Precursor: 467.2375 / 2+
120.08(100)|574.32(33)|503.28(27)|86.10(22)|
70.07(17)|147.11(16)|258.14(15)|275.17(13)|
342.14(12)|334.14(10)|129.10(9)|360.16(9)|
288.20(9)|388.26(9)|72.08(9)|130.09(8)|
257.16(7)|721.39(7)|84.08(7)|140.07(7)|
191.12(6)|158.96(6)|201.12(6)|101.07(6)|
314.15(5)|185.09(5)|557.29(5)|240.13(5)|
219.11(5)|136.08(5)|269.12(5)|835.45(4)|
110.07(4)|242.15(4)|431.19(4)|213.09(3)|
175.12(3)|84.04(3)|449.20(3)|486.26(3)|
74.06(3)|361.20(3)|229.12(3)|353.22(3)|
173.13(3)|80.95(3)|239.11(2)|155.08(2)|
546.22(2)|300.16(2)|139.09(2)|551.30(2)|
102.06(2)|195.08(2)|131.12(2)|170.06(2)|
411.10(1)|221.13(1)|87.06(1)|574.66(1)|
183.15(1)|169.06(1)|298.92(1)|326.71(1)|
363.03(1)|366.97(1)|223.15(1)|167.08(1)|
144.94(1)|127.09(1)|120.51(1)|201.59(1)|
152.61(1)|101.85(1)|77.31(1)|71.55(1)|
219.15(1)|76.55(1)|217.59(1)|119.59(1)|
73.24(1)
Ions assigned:
imm. T	74.06
a1	84.04
imm. K-NH3	84.08
imm. L/I	86.10
imm. Q	101.07
imm. F	120.08
y1-H2O	129.10
y1-NH3	130.09
y1	147.11
a2	185.09
int(FA-CO)	191.12
b2-H2O	195.08
int(DI-CO)	201.12
b2	213.09
int(FA)	219.11
int(DI)	229.12
int(IQ)	242.15
y2-H2O	257.16
y2-NH3	258.14
y2	275.17
int(ADI)	300.16
int(FAD)	334.14
b3-H2O	342.14
b3	360.16
y6++	361.20
y3	388.26
b4	431.19
y4-NH3	486.26
y4	503.28
b5	546.22
y5-NH3	557.29
y5	574.32
y6	721.39
Best hit: [-17.0265]-QTFADIQK
Confidence in the match: near certain
Mass error: +0.1 ppm

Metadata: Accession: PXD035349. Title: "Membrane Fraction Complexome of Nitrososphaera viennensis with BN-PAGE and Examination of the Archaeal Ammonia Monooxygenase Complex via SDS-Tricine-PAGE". The sample comes from Nitrososphaera viennensis EN76. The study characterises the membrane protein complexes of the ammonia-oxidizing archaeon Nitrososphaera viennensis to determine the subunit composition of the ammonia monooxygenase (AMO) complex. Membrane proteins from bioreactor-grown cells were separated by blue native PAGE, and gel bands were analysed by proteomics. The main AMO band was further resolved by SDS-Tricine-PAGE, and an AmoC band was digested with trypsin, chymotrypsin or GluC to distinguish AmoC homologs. Sample details: strain: EN76; material: membrane fraction; medium: freshwater medium with ammonium chloride and pyruvate; setting: continuous bioreactor culture; extract: n-dodecyl-beta-D-maltoside solubilised membrane proteins, gel bands. Enzyme used for proteolysis: trypsin. The mass spectrometer used for acquisition was Q Exactive HF. The peak lists were processed by MaxQuant, which moves fragments of known charge to their 1+ m/z.